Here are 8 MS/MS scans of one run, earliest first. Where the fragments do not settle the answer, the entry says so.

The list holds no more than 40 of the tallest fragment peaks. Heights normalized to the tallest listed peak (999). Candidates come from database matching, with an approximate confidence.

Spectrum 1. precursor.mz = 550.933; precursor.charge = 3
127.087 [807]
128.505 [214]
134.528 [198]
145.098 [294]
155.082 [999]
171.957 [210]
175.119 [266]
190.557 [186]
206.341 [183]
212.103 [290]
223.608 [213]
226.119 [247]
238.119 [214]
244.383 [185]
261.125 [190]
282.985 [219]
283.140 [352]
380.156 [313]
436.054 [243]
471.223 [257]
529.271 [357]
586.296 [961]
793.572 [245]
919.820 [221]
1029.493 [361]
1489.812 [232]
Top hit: unassigned

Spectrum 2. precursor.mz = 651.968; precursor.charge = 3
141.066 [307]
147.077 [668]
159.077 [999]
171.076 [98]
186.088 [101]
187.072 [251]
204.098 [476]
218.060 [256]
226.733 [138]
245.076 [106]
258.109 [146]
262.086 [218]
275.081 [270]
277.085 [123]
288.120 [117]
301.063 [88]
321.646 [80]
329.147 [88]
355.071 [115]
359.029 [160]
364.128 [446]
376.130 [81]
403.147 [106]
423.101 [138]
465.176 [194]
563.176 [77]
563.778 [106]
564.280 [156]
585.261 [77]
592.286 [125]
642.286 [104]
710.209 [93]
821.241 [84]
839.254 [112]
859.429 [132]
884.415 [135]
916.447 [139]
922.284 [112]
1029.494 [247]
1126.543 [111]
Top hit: GEP[Oxidation]GSAGAQGPP[Oxidation]GPSGEEGKR
Certainty: very weak, 35%
Runners-up: n/a
Fragment matches:
ion	m/z
a2	159.077
b2	187.072
P[Oxidation]GS internal	258.109
P[Oxidation]GSA internal	329.147
SGEE internal	403.147
y11^2	563.778
y12^2	592.286
y8	859.429
y19^2	884.415
y9	916.447
y10	1029.494
y11	1126.543

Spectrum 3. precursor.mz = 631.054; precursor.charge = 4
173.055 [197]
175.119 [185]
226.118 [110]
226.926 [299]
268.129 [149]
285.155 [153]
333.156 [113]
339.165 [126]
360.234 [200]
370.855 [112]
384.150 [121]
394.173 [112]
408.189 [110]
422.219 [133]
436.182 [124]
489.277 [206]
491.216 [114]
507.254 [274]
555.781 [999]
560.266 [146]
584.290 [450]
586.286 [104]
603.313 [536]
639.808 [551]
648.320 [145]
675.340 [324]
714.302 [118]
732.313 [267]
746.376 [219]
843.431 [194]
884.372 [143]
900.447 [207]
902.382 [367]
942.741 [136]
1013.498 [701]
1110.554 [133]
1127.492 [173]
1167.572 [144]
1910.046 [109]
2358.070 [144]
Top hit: no confident match

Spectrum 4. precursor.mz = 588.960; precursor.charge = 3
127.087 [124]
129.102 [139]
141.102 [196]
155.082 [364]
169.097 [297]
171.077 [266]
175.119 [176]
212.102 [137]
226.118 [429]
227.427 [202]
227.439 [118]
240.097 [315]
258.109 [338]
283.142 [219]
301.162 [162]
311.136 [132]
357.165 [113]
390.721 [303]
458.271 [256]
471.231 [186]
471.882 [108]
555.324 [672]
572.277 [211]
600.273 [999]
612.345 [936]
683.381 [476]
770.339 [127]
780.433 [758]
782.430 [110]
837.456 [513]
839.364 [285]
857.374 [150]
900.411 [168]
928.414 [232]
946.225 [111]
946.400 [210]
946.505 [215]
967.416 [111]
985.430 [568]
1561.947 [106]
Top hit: RGSP[Oxidation]GEP[Oxidation]GSAGPAGPP[Oxidation]GLR
Certainty: moderate, 70%
Runners-up: n/a
Fragment matches:
ion	m/z
GP-CO internal	127.087
PA-CO internal	141.102
GP internal	155.082
PA internal	169.097
P[Oxidation]G internal	171.077
y1	175.119
AGP internal	226.118
GSP[Oxidation]-H2O internal	240.097
GSP[Oxidation] internal	258.109
GPAG internal	283.142
b3	301.162
b7^2	357.165
y8^2	390.721
y4	458.271
b5	471.231
y5	555.324
a6	572.277
b6	600.273
y6	612.345
y7	683.381
b8	770.339
y8	780.433
y9	837.456
b9-H2O	839.364
b9	857.374
a10	900.411
b10	928.414
b11-H2O	967.416
b11	985.430

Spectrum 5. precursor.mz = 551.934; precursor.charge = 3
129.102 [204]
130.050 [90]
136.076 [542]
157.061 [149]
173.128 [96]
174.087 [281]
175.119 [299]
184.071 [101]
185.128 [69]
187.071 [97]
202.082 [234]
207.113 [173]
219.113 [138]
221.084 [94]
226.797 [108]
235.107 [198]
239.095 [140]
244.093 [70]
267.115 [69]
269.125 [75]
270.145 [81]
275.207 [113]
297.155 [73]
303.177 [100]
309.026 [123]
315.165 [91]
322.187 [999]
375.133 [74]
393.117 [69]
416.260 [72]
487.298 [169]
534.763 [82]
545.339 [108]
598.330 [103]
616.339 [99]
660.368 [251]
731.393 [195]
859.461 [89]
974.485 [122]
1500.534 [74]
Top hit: NSIAYMDQAN[Deamidated]GNVKK
Certainty: very strong, 98%
Runners-up: n/a
Fragment matches:
ion	m/z
y1-H2O	129.102
Imm-Y	136.076
a2	174.087
b2-H2O	184.071
b2	202.082
AN[Deamidated]G internal	244.093
y2	275.207
b3-H2O	297.155
b3	315.165
MDQ internal	375.133
y5	545.339
y6	660.368
y8	859.461
y9	974.485

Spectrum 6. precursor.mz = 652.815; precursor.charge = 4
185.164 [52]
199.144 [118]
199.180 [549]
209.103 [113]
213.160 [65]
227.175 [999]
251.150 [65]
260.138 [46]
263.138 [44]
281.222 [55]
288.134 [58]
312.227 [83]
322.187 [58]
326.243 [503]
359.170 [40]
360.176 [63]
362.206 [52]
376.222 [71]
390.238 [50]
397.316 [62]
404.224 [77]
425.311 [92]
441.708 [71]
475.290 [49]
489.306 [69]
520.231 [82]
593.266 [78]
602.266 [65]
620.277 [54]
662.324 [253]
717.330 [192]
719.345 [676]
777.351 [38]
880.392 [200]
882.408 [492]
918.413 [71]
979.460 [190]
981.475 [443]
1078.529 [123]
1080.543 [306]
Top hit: none found

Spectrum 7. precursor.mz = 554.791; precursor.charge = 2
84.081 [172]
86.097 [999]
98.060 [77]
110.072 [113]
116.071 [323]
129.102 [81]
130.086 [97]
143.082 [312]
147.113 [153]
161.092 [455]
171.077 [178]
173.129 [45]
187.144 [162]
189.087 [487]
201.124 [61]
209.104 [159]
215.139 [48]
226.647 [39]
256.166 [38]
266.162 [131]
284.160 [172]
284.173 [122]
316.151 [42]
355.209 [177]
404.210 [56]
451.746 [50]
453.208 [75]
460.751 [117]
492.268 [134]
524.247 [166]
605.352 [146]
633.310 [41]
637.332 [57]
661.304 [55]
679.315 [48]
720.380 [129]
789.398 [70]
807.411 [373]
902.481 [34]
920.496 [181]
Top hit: STLSDLHAHK
Certainty: very strong, 99%
Runners-up: n/a
Fragment matches:
ion	m/z
Imm-K-NH3	84.081
Imm-L/I	86.097
Imm-H	110.072
y1-H2O	129.102
y1-NH3	130.086
y1	147.113
a2	161.092
b2-H2O	171.077
LS-CO internal	173.129
TL-CO internal	187.144
b2	189.087
LS internal	201.124
HA internal	209.104
TL internal	215.139
y2-H2O	266.162
b3-H2O	284.160
y2	284.173
LSD internal	316.151
y3	355.209
y7^2	404.210
y8-H2O^2	451.746
SDLH internal	453.208
y8^2	460.751
y4	492.268
y5	605.352
y6	720.380
y7-H2O	789.398
y7	807.411
y8-H2O	902.481
y8	920.496

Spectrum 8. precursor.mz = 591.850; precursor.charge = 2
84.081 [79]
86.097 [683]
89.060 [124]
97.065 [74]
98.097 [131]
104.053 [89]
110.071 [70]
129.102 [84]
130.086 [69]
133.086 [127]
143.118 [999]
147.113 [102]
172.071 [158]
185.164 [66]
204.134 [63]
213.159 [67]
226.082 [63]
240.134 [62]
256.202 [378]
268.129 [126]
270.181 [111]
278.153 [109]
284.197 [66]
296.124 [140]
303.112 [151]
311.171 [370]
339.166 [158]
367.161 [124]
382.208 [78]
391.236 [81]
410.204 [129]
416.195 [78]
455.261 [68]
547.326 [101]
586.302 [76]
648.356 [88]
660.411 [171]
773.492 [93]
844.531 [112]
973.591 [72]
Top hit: AD[Dehydrated]GLAIIGVLMK
Certainty: strong, 85%
Runners-up: n/a
Fragment matches:
ion	m/z
Imm-K-NH3	84.081
Imm-L/I	86.097
Imm-M	104.053
y1-H2O	129.102
y1-NH3	130.086
y1	147.113
b3	226.082
D[Dehydrated]GL internal	268.129
IGV internal	270.181
y2	278.153
IIG internal	284.197
a4	311.171
b4	339.166
a5	382.208
y3	391.236
b5	410.204
y5	547.326
y6	660.411
y7	773.492
y8	844.531

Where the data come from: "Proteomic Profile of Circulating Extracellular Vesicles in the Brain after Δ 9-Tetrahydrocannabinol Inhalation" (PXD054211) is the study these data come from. Sample from Rattus norvegicus. The study asks whether inhaled delta-9-tetrahydrocannabinol (THC) changes the protein cargo of extracellular vesicles circulating in rat cerebrospinal fluid. Male and female rats received acute (single 1 h session) or chronic (14 days) aerosolized THC or vehicle; CSF from 3 rats of the same sex and treatment was pooled per sample and EVs were analysed by label-free proteomics. Experimental condition: strain: Wistar; material: cerebrospinal fluid extracellular vesicles; extract: size-exclusion EV isolation, RIPA lysis, tryptic digest. The sample was digested using trypsin. Mass spectrometer used: Q Exactive HF-X.